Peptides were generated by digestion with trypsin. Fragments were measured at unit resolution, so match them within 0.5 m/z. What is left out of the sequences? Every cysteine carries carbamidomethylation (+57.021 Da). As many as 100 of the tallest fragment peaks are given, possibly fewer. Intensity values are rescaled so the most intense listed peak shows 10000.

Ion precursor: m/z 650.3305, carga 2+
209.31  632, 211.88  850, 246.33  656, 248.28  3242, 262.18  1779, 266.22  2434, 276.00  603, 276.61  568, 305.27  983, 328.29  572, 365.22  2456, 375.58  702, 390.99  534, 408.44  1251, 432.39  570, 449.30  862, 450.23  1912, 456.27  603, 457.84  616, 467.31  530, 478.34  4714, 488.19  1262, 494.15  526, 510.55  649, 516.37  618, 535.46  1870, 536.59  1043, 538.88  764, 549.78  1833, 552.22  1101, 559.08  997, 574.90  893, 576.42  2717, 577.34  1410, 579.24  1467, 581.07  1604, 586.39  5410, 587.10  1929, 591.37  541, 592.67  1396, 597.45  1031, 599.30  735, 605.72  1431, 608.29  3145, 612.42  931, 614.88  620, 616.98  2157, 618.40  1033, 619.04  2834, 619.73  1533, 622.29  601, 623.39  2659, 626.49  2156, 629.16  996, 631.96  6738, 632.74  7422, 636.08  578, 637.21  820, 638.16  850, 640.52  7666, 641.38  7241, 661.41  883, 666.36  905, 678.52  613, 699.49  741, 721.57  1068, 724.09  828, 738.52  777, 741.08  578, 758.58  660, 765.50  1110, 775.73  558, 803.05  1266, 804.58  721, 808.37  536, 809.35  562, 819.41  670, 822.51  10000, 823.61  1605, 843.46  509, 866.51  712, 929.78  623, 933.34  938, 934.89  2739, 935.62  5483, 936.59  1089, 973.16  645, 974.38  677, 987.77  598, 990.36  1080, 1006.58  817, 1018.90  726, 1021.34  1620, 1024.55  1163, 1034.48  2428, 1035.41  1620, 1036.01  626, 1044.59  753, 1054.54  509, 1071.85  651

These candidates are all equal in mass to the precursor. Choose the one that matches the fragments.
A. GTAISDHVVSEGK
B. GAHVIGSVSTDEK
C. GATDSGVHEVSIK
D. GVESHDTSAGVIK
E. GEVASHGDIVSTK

B = GAHVIGSVSTDEK.

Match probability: 99%
Matched peaks: 579.24: y5+; 678.52: y6+; 765.50: y7+; 822.51: y8+; 935.62: y9+; 1034.48: y10+; 586.39: y11++; 266.22: b3+; 365.22: b4+; 478.34: b5+; 535.46: b6+; 721.57: b8+; 808.37: b9+; 1024.55: b11+; 661.41: y6-NH3+; 804.58: y8-H2O+; 248.28: b3-H2O+; 1006.58: b11-H2O+; 823.61: y8+ isotope; 936.59: y9+ isotope; 1035.41: y10+ isotope